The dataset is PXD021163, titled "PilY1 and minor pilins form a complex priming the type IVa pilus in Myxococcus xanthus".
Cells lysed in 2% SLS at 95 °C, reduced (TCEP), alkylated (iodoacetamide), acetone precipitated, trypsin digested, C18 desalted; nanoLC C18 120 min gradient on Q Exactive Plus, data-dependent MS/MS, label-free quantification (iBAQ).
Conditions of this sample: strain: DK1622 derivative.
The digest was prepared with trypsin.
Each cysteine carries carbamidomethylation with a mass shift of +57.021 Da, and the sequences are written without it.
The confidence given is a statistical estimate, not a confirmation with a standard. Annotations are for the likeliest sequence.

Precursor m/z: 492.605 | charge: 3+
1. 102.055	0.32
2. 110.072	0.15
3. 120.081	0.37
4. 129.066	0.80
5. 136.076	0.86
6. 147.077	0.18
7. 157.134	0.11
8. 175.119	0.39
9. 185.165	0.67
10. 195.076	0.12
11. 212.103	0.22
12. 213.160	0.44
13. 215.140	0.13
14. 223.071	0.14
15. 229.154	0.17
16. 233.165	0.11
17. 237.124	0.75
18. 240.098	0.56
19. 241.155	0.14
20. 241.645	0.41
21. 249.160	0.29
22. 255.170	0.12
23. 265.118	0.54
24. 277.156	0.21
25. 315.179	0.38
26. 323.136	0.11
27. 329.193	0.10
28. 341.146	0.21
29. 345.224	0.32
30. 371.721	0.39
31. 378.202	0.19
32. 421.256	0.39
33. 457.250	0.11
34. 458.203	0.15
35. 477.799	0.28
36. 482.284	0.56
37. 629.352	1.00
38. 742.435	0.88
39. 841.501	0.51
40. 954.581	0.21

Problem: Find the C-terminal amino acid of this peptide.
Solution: Arginine, R.

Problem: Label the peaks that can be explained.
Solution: y1 (175.119), y3 (345.224), y4 (482.284), y4^2 (241.645), y5 (629.352), y5^2 (315.179), y6 (742.435), y6^2 (371.721), y7 (841.501), y7^2 (421.256), y8 (954.581), y8^2 (477.799), b2-H2O (240.098), b3-H2O (341.146), a1 (102.055), int. LV-CO (185.165), int. LV (213.160), int. TY-CO (237.124), int. YL-CO (249.160), int. TY (265.118), int. YL (277.156), int. TYL (378.202), imm H (110.072), imm F (120.081), imm Y (136.076)

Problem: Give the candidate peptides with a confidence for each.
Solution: EQTYLVIFHAVR
Chance of being right: 99%